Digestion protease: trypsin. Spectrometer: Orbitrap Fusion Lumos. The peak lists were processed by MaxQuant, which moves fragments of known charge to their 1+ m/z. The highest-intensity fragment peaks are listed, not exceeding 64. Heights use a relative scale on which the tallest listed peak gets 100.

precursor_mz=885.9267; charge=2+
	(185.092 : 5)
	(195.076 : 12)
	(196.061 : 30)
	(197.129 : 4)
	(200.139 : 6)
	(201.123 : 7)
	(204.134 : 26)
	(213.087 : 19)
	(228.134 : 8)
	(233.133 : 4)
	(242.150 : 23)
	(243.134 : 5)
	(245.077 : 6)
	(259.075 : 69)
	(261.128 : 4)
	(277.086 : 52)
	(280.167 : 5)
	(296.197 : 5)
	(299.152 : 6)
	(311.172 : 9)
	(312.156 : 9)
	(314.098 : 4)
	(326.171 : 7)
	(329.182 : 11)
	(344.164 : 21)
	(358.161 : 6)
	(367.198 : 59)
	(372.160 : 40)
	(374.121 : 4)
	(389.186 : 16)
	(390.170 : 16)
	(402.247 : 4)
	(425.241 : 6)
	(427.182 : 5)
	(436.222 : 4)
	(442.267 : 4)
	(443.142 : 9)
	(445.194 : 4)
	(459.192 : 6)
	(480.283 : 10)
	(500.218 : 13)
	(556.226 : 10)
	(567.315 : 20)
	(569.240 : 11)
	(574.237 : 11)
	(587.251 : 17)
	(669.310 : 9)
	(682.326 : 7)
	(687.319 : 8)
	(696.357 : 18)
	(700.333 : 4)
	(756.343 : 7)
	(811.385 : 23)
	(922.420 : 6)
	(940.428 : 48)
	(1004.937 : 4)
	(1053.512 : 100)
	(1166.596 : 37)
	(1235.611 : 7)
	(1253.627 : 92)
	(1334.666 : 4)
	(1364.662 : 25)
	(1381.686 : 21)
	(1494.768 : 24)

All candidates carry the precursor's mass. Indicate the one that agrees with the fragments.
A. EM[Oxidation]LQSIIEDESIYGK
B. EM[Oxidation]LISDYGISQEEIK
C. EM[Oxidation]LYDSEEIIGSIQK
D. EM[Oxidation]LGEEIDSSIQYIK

(A)

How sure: 99%
Peak annotations: SI internal (201.12); y2 (204.13); b2-CH4SO (213.09); M[Oxidation]L-CO internal (233.13); LQ internal (242.15); IE internal (243.13); ED internal (245.08); b2-H2O (259.08); M[Oxidation]L internal (261.13); b2 (277.09); LQS-H2O internal (311.17); b3-CH4SO (326.17); LQS internal (329.18); IED internal (358.16); y3 (367.20); b3-H2O (372.16); EDE internal (374.12); M[Oxidation]LQ internal (389.19); b3 (390.17); LQSI internal (442.27); DESI internal (445.19); y4 (480.28); b4-H2O (500.22); y5 (567.32); b5-H2O (587.25); y6 (696.36); b6-H2O (700.33); y7 (811.39); y8-H2O (922.42); y8 (940.43); y9 (1053.51); y10 (1166.60); y11-H2O (1235.61); y11 (1253.63); y12-NH3 (1364.66); y12 (1381.69); y13 (1494.77)